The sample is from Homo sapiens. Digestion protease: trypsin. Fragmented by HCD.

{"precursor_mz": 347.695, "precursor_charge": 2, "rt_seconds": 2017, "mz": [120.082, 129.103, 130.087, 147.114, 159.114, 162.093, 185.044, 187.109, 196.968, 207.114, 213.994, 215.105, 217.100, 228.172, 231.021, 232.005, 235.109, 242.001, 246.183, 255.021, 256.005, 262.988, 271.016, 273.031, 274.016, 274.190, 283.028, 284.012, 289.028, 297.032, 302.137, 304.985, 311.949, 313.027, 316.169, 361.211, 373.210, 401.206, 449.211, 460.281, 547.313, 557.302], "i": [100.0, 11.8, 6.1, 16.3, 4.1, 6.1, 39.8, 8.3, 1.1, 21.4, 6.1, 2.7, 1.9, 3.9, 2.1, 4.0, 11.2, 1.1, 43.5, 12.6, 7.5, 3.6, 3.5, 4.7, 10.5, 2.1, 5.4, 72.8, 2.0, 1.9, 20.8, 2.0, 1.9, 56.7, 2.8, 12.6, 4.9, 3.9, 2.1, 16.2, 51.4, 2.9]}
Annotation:
y1 +K: 147.11
y2 +V: 246.18
y3 +D: 361.21
y4 +V: 460.28
y5 +S: 547.31
b2 +FS: 235.11
b4 +VD: 449.21
y1-H2O: 129.10
y1-NH3: 130.09
y2-H2O: 228.17
b2-H2O: 217.10
b3-H2O: 316.17
a2: 207.11
int SV-CO: 159.11
int SV: 187.11
int VD: 215.11
int SVD: 302.14
int SVDV: 401.21
Imm-F: 120.08
Best candidate: FSVDVK
Certainty: firm, 99%
Elemental formula: C32H51N7O10
Calculated monoisotopic mass: 693.3697 Da
Cleavages seen: 5 of 5
From protein: U5 small nuclear ribonucleoprotein 200 kDa helicase (SNRNP200, O75643)
Organism: Homo sapiens
Residues whose order the peaks leave open: none